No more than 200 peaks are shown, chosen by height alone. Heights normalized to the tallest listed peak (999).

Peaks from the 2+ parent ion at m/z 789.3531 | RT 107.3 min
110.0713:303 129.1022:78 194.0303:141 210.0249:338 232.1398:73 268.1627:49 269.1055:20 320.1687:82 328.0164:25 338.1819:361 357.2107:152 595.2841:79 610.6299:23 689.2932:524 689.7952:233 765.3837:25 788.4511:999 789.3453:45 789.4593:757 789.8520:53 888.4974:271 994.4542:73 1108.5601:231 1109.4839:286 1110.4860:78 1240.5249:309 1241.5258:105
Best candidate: SLHMDNDAVSFEGR
Reliability: 99%
Mods: none; Chemical formula: C65H100N20O24S; Error: -1.5 ppm; Cleavages seen: 7 of 13; Species: Pseudomonas putida; Residues whose order the peaks leave open: S1-L2, N6-D7, A8-V9, S10-E12, G13-R14
Assigned peaks: 110.0713 [imm. H]; 232.1398 [y2]; 269.1055 [int HM]; 320.1687 [b3-H2O]; 338.1819 [b3]; 595.2841 [y5]; 689.2932 [y12²⁺]; 689.7952 [y12²⁺ isotope]; 765.3837 [y7]; 994.4542 [y9]; 1109.4839 [y10]; 1110.4860 [y10 isotope]; 1240.5249 [y11]; 1241.5258 [y11 isotope]

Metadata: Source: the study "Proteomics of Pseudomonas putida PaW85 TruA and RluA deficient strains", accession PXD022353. Source organism: Pseudomonas putida KT2440. Sample details: strain: PaW85 (KT2440 isogenic); material: whole cells; genotype: wild type; medium: M9 glucose + casamino acids; time: mid-log phase. Proteolytic enzyme: trypsin. Run on LTQ Orbitrap XL.